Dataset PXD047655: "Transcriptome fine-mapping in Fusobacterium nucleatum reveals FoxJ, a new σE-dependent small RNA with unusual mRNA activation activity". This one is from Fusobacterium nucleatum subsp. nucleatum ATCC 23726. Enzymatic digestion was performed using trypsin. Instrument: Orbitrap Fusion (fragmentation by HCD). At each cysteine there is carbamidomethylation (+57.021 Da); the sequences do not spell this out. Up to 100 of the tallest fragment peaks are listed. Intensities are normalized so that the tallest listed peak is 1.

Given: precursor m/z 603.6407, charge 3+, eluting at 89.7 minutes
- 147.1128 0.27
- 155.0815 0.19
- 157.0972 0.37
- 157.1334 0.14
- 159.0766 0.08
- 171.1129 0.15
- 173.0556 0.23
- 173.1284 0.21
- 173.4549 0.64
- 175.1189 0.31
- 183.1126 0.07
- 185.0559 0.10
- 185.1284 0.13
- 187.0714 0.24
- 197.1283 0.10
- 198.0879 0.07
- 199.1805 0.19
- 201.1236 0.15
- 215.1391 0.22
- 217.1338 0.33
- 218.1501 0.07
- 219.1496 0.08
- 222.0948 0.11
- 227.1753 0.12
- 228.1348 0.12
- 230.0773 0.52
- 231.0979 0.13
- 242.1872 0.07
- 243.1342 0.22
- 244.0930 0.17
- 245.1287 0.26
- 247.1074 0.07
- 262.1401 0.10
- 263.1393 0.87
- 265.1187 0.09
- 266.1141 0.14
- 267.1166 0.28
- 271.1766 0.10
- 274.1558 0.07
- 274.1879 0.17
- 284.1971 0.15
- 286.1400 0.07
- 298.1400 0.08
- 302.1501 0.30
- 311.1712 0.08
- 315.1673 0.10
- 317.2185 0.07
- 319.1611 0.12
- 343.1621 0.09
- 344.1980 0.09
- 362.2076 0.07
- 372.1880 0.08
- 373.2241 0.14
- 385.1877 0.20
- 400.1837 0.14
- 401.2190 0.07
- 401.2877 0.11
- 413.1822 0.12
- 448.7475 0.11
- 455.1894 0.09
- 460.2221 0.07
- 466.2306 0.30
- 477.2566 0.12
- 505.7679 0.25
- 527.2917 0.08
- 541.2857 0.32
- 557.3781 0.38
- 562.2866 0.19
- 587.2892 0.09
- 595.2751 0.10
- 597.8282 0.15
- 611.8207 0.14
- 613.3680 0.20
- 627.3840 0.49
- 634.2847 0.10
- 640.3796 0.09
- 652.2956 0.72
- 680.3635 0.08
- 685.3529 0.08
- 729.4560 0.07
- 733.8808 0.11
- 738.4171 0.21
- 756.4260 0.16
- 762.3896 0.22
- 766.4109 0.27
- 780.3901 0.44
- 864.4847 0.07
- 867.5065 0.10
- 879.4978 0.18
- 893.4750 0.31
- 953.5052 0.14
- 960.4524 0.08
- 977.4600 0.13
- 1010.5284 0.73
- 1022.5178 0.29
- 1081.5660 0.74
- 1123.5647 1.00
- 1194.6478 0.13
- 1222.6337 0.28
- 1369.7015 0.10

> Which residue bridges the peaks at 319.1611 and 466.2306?
Gap of 147.0695 observed, consistent with residue mass 147.0684 for phenylalanine (F).

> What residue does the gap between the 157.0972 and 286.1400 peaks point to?
Measured gap 129.0428 versus residue mass 129.0426: a match to glutamate (E).

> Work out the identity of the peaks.
  147.11 y1 +K
  262.14 y2 +D
  319.16 y3 +G
  466.23 y4 +F
  595.28 y5 +E
  298.14 y5^2
  652.30 y6 +G
  780.39 y7 +K
  893.48 y8 +I
  1022.52 y9 +E
  1123.56 y10 +T
  562.29 y10^2
  1222.63 y11 +V
  611.82 y11^2
  1369.70 y12 +F
  685.35 y12^2
  733.88 y13^2 +P
  762.39 y14^2 +G
  157.10 b2 +VG
  286.14 b3 +E
  343.16 b4 +G
  587.29 b6 +PF
  634.28 y6-H2O
  315.17 a4
  244.09 int(GEG)
  302.15 int(GPF)
  344.20 int(PFV)
  401.22 int(GPFV)

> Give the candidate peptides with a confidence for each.
VGEGPFVTEIKGEFGDK
Confidence in the match: secure, 99%
Likely interfering peptide: IREQLLNYYPEVIR [z=3] - y1 175.12, b4 527.29, y5 613.37, b5 640.38, b7 867.51